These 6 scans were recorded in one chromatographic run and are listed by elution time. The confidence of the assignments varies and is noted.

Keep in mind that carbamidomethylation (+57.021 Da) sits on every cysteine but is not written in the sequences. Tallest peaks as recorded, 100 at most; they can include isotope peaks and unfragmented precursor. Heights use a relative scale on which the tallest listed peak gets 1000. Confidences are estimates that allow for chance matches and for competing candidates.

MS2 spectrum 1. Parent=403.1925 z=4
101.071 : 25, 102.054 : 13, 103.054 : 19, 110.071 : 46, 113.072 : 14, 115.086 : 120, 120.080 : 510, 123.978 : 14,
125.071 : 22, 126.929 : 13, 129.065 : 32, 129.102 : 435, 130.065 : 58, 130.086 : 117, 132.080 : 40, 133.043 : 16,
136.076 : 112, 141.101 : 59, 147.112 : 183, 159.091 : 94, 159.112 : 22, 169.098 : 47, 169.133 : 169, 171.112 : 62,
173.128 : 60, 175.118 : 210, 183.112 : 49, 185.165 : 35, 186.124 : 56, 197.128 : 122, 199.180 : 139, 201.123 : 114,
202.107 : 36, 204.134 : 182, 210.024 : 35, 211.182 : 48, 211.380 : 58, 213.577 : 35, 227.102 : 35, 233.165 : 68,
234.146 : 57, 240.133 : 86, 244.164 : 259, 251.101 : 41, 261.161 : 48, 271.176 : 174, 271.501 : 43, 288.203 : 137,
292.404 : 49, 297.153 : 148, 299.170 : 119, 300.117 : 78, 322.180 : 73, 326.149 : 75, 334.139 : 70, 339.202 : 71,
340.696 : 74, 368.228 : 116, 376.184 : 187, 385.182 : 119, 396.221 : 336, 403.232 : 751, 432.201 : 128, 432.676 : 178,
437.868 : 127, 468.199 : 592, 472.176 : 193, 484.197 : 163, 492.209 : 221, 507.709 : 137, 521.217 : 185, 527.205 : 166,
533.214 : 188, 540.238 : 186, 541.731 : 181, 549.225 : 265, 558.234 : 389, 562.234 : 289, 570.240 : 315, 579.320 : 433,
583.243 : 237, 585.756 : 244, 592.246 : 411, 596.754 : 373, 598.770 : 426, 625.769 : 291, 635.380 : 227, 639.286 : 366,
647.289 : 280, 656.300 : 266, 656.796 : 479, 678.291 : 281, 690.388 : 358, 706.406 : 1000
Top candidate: AAGVPVTWDEQTIGK and a calcium ion in place of two protons (+37.947 Da), position not fixed by the fragments - highly likely
Protein match: Isopropylmalate dehydrogenase-like domain-containing protein (PPAR00522_LOCUS17778, A0A7S0VFD1)
Fragment ions:
147.112 y1
204.134 y2
159.112 y3^2+
507.709 y8^2+
558.234 y9^2+
656.300 y11^2+
299.170 b4
396.221 b5
129.102 y1-18
130.086 y1-17
186.124 y2-18
201.123 y4-17^2+
549.225 y9-18^2+
598.770 y10-18^2+
647.289 y11-18^2+
125.071 b2-18
115.086 a2
271.176 a4
368.228 a5
101.071 imm(Q)
102.054 imm(E)
159.091 imm(W)

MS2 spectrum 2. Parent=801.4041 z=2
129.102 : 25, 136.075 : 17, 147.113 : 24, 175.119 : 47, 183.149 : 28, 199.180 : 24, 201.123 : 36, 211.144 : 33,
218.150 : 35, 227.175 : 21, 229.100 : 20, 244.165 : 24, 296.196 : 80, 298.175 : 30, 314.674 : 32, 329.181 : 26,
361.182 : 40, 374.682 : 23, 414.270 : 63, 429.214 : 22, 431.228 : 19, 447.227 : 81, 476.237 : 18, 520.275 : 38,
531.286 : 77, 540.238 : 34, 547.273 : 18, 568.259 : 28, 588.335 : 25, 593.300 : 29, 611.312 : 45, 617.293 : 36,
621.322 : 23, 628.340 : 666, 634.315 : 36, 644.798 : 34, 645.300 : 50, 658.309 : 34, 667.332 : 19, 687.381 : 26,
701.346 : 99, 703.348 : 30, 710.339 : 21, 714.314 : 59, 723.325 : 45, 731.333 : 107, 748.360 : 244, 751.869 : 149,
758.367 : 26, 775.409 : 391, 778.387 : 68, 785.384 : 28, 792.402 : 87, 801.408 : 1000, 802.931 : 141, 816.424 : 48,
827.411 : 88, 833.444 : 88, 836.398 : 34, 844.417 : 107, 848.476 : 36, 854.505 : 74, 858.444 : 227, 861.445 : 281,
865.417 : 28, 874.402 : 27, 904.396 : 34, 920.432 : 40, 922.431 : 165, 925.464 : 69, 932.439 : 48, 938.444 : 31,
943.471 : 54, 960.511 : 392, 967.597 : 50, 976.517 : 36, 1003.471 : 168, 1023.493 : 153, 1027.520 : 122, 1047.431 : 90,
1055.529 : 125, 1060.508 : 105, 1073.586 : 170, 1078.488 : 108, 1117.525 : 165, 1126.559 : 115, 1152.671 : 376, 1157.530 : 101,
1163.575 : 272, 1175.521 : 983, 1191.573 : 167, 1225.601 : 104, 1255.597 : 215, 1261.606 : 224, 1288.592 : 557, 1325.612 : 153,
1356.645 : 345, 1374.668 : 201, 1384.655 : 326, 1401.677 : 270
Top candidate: VTLLGDATYVAEEAK, carrying a sodium ion in place of a proton (+21.982 Da) at an undetermined site - highly likely
Protein match: Phosphate acetyltransferase (PPAR00522_LOCUS16379, A0A7S0VCB8)
Fragment ions:
147.113 y1
218.150 y2
476.237 y4
547.273 y5
1175.521 y11
1288.592 y12
644.798 y12^2+
1401.677 y13
701.346 y13^2+
751.869 y14^2+
201.123 b2
621.322 b6
1055.529 b10
1126.559 b11
1255.597 b12
1384.655 b13
129.102 y1-18
329.181 y3-18
628.340 y6-18
1157.530 y11-18
296.196 b3-18
775.409 b8-18
938.444 b9-18
792.402 precursor-18^2+
801.408 precursor^2+
199.180 internal-LL-28
227.175 internal-LL
136.075 imm(Y)
645.300 y12^2+ iso1

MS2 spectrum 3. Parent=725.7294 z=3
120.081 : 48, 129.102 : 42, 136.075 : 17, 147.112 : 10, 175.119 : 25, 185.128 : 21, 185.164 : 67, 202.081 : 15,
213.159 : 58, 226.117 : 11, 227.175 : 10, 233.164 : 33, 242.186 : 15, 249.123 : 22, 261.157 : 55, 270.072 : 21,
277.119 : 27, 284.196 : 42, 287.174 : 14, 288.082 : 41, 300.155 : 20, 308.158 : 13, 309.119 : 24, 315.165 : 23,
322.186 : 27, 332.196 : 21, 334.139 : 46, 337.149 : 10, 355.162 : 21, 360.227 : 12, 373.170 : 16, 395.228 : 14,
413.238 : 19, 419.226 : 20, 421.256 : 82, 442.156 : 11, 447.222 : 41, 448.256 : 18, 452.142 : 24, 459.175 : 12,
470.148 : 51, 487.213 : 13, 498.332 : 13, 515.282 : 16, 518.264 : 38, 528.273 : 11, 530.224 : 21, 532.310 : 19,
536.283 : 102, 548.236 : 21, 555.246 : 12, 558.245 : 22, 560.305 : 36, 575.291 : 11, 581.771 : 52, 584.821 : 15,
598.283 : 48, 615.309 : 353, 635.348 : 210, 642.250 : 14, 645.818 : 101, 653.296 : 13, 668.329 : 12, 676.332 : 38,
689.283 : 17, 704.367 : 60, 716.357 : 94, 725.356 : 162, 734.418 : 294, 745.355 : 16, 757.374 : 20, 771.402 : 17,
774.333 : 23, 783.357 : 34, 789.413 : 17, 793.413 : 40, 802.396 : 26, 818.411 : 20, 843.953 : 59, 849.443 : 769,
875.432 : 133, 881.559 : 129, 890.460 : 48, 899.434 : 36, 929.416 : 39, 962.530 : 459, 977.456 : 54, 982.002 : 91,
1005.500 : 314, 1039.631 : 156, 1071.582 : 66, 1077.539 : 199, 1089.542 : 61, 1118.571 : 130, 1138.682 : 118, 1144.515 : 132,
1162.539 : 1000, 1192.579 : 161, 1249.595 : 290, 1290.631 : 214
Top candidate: VLFEGILLKP(+15.99)SM(+15.99)VTPGAENK - more likely than not
Fragment ions:
147.112 y1
261.157 y2
615.309 y6
308.158 y6^2+
716.357 y7
1162.539 y11
581.771 y11^2+
1290.631 y12
645.818 y12^2+
843.953 y16^2+
982.002 y18^2+
213.159 b2
360.227 b3
129.102 y1-18
373.170 y3-17
598.283 y6-17
1144.515 y11-18
528.273 b5-18
185.164 a2
226.117 internal-PGA
284.196 internal-GIL
300.155 internal-EGI
334.139 internal-FEG
355.162 internal-PGAE
413.238 internal-EGIL
447.222 internal-LFEG
548.236 internal-P(+15.99)SM(+15.99)VT
120.081 imm(F)

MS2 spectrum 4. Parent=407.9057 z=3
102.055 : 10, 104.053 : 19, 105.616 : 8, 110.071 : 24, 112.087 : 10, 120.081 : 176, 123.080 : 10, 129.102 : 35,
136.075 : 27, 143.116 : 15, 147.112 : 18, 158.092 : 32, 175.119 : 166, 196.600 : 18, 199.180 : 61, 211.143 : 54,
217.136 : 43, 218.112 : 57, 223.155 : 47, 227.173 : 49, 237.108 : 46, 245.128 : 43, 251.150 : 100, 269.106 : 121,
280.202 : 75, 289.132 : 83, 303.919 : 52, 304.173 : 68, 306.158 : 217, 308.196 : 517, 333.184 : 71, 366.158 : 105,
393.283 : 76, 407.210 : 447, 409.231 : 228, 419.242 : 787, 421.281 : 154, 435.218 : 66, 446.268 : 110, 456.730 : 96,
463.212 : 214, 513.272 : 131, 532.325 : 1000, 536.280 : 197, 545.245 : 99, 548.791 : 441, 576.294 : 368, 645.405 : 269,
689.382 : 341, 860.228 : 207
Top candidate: MHPPLLLLMR with an M+1 precursor - almost certain
Protein match: Sterol 14-demethylase (PPAR00522_LOCUS5680, A0A7S0UU60)
Fragment ions:
175.119 y1
306.158 y2
419.242 y3
532.325 y4
645.405 y5
269.106 b2
366.158 b3
463.212 b4
576.294 b5
689.382 b6
158.092 y1-17
289.132 y2-17
435.218 a4
199.180 internal-LL-28
211.143 internal-PL
227.173 internal-LL
308.196 internal-PPL
421.281 internal-PPLL
104.053 imm(M)
110.071 imm(H)
112.087 imm(R-17)

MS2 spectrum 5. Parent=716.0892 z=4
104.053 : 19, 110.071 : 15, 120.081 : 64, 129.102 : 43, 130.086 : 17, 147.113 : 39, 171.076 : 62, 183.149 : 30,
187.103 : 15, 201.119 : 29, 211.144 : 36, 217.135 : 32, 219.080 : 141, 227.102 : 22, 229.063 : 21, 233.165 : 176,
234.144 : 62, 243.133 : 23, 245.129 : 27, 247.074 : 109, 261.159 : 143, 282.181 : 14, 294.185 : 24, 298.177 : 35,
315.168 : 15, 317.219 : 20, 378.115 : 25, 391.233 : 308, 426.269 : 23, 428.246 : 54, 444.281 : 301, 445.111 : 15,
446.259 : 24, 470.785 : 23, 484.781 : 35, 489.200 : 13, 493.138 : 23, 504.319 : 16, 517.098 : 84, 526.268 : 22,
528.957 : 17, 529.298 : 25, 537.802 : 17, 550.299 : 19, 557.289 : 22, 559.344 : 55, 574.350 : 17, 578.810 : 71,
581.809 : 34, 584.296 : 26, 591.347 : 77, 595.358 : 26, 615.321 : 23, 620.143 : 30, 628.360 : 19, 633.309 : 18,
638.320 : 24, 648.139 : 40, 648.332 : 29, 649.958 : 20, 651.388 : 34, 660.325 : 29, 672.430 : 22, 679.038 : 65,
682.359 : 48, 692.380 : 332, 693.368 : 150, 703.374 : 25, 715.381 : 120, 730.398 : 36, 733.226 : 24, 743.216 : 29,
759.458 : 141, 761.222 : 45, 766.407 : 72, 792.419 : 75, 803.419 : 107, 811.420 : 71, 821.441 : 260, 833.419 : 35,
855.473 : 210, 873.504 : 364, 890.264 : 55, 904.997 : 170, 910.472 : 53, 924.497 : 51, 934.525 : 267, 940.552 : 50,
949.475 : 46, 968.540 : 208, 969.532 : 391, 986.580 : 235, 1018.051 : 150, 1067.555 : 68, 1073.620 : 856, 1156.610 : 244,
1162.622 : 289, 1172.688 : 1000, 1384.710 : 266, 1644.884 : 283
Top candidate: DMMDMLEFAGLHGVKPMIETFPLSK + an aluminium ion in place of three protons (+23.958 Da) (site open) - highly likely
Protein match: Enoyl reductase (ER) domain-containing protein (PPAR00522_LOCUS15430, A0A7S0VAU5)
Fragment ions:
147.113 y1
234.144 y2
444.281 y4
591.347 y5
821.441 y7
934.525 y8
1162.622 y10
581.809 y10^2+
247.074 b2
378.115 b3
517.098 b4
648.139 b5
761.222 b6
890.264 b7
129.102 y1-18
130.086 y1-17
426.269 y4-18
803.419 y7-18
229.063 b2-18
743.216 b6-18
219.080 a2
620.143 a5
733.226 a6
298.177 internal-PLS
104.053 imm(M)
110.071 imm(H)
120.081 imm(F)

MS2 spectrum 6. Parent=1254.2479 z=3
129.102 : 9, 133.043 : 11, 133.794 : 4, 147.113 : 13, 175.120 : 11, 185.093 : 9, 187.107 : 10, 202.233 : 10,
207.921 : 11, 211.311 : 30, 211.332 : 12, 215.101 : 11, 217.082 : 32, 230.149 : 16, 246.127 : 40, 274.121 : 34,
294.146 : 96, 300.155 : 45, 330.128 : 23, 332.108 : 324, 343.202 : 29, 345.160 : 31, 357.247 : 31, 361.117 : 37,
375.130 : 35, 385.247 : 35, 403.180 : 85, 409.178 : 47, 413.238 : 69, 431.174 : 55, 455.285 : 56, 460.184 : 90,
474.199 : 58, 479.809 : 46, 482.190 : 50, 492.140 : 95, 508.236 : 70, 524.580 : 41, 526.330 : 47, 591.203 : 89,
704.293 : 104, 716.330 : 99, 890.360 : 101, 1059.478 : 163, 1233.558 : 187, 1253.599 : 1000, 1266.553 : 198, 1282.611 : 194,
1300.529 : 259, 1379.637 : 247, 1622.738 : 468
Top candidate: TDDVCIADLLIACELEQLCLLNYERDDVDM(+15.99)K with an M+2 precursor - highly likely
Protein match: GST N-terminal domain-containing protein (PPAR00522_LOCUS17437, A0A7S0VEM9)
Fragment ions:
147.113 y1
294.146 y2
409.178 y3
508.236 y4
1300.529 y10
217.082 b2
332.108 b3
431.174 b4
591.203 b5
704.293 b6
890.360 b8
129.102 y1-18
230.149 y2-64
1622.738 y13-64
1282.611 b12-18
403.180 a4
300.155 internal-IAD
330.128 internal-DDV
345.160 internal-CIA
361.117 internal-ACE
375.130 internal-DVC
413.238 internal-IADL
455.285 internal-DLLI
460.184 internal-CIAD
474.199 internal-IACE
133.043 imm(C(cam))

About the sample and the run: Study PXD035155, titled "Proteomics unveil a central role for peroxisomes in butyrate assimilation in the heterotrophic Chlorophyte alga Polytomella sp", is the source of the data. The sample is from Polytomella sp. SAG 198.80. Sample conditions: strain: SAG 198.80; material: cells; medium: HBP medium with butyrate (1 gC/L); time: exponential growth phase. Cleavage enzyme: trypsin. Recorded on Q Exactive HF.